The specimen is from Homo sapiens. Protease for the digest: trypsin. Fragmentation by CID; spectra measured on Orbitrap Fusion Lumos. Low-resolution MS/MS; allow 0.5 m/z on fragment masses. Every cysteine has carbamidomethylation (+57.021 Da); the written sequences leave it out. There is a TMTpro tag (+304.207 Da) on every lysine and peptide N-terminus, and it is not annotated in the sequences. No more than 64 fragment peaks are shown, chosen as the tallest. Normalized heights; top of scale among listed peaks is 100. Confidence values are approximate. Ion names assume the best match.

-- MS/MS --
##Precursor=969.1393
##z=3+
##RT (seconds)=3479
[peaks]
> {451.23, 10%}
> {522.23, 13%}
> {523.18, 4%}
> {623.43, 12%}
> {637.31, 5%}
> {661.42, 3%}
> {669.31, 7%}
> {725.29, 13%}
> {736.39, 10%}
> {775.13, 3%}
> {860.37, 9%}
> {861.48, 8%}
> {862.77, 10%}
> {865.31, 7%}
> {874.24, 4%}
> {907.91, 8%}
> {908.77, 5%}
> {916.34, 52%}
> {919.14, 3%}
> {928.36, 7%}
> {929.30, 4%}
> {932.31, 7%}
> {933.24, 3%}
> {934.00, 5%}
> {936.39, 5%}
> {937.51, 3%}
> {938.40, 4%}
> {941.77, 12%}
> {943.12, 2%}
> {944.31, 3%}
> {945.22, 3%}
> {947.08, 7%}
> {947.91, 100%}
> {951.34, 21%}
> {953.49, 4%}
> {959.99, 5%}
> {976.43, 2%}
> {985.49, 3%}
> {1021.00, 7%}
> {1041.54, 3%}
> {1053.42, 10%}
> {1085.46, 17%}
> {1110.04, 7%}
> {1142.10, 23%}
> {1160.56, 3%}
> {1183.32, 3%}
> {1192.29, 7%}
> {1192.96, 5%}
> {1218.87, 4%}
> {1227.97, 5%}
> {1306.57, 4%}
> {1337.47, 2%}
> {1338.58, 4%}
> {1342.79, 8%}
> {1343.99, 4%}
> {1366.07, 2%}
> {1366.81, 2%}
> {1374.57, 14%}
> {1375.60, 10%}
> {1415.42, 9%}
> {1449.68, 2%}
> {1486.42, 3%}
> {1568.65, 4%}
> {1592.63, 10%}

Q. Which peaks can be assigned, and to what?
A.
ion	m/z
b16++	1142.10
b15++	1085.46
b9-NH3++ or b9-H2O++	725.29
y2+	522.23
y3+	623.43
y4+	736.39
b11++	862.77
y1+	451.23
b14++	1021.00
b8++	669.31
y5+	865.31
b12++	928.36
y6+	936.39
y11+	1568.65
y2+ iso1	523.18
y6+ iso1	937.51
y15++	1041.54
b13++	985.49
b8+	1337.47

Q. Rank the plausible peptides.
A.
#1 EM[Oxidation]NERLEDEEEMNAELTAK [very high]

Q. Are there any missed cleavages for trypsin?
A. 1, on the C-terminal side of R5.

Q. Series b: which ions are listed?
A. b8, b11, b12, b13, b14, b15 and b16.